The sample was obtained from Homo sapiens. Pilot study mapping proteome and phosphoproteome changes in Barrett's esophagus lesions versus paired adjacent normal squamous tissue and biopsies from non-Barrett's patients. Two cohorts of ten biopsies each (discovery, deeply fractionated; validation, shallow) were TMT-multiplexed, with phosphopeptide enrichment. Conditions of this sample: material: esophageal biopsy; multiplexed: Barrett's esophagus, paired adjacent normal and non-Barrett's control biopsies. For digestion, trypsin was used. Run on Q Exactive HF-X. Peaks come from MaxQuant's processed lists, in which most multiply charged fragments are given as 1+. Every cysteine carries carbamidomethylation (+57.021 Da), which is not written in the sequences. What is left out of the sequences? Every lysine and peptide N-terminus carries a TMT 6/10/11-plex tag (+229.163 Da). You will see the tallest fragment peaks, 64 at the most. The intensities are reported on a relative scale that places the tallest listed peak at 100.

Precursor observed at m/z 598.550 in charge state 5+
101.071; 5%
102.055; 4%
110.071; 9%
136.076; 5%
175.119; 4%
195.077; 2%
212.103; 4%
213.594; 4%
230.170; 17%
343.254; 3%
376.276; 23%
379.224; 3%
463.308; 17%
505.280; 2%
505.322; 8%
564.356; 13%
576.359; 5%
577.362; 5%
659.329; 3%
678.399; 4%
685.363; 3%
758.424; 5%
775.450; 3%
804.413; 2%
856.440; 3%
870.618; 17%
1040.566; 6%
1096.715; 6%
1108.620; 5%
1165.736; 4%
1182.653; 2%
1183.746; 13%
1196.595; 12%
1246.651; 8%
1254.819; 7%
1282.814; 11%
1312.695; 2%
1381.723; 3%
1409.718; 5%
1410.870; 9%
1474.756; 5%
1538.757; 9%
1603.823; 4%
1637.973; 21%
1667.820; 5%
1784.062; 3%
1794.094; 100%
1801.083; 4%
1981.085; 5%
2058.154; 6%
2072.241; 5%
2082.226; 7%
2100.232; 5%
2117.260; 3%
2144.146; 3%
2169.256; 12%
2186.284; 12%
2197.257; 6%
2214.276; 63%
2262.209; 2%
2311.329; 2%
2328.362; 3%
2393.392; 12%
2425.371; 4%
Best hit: LGIKPESVQPHRPTTNPNTSK, almost certain, 99%
Modifications: only the fixed ones
Formula: C123[13C]12H225N34[15N]3O38
Matched intensity: 51%
Cleavages seen: 13 of 20
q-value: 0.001
Species: Homo sapiens
Measured neutral mass: 2987.714 Da
Order taken from the database: G2-K4, P5-E6, P10-R12, P13-T15
Identified fragments: 376.276 (y1) | 463.308 (y2) | 564.356 (y3) | 678.399 (y4) | 775.450 (y5) | 343.254 (b1) | 870.618 (b4) | 1096.715 (b6) | 1183.746 (b7) | 1282.814 (b8) | 1410.870 (b9) | 1801.083 (b12) | 2100.232 (b15) | 2214.276 (b16) | 2311.329 (b17) | 2425.371 (b18) | 758.424 (y5-17) | 379.224 (y5-18^2+) | 1165.736 (b7-18) | 1784.062 (b12-17) | 2082.226 (b15-18) | 2197.257 (b16-17) | 1254.819 (a8) | 2072.241 (a15) | 2186.284 (a16) | 212.103 (internal NP) | 101.071 (imm Q) | 102.055 (imm E) | 110.071 (imm H) | 230.170 (cleaved tag)